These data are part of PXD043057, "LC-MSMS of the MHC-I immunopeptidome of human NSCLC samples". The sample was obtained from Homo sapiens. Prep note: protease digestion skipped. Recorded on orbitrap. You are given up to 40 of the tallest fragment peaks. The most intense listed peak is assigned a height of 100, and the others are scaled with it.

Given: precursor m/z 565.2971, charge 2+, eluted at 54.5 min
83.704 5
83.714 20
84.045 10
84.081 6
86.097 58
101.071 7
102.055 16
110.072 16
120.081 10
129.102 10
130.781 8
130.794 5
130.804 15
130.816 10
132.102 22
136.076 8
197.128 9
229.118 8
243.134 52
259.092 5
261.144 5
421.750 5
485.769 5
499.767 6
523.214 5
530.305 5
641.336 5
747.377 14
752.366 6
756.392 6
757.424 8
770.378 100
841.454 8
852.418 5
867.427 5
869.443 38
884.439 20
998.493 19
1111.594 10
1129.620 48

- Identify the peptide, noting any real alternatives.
  QRIENEVEL, 0.99

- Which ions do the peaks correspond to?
  84.045: imm. E-18, 86.097: imm. L/I, 101.071: a1, 102.055: imm. E, 132.102: y1, 229.118: EV internal, 243.134: y2-18, 261.144: y2, 641.336: b5, 752.366: b6-18, 770.378: b6, 841.454: a7, 852.418: b7-17, 869.443: b7, 998.493: b8

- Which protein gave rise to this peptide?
  E3 ubiquitin-protein ligase RNF38 (RNF38, Q9H0F5), residues 306 to 314.

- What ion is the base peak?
  The ion b6 gives the peak at m/z 770.378; it corresponds to the first 6 residues (QRIENE), charge 1+.

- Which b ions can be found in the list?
  b5, b6, b7 and b8.